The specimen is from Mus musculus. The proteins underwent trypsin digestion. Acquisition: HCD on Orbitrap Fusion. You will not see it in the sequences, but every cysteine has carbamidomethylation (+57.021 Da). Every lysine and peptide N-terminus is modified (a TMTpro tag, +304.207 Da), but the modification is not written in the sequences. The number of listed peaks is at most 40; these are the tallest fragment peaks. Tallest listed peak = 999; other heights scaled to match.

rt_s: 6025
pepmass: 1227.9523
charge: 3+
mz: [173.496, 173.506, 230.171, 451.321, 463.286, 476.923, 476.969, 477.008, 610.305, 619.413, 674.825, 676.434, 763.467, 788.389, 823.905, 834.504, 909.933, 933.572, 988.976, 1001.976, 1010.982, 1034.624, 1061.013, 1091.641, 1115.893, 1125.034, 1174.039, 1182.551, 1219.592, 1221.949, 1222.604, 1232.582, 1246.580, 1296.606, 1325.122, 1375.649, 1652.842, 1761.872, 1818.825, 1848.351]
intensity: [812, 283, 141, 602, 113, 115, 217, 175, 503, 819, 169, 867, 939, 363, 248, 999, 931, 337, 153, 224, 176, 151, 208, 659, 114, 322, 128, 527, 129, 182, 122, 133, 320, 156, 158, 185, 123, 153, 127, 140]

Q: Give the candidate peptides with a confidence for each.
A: {"GTGGNQREDEVQAGDTTVEDQVGTVASGPAK": 0.99}

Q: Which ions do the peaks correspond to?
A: 834.504 y6, 763.467 y5, 909.933 b15(2+), 676.434 y4, 619.413 y3, 1091.641 y9, 451.321 y1, 1182.551 b20(2+), 610.305 b9(2+), 788.389 b12(2+), 933.572 y7, 1125.034 b19(2+), 1246.580 b21(2+), 823.905 b13(2+), 1001.976 b17-H2O(2+), 1221.949 precursor-H2O(3+), 1010.982 b17(2+), 674.825 b10(2+), 1034.624 y8, 1219.592 b9, 1174.039 b20-NH3(2+), 463.286 b2

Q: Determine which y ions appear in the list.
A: y1, y3, y4, y5, y6, y7, y8 and y9.

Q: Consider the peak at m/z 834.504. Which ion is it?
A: The signal at m/z 834.504 is annotated y6: the last 6 residues (ASGPAK), charge 1+.

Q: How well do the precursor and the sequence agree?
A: Computed m/z 1227.9531, giving -0.7 ppm error.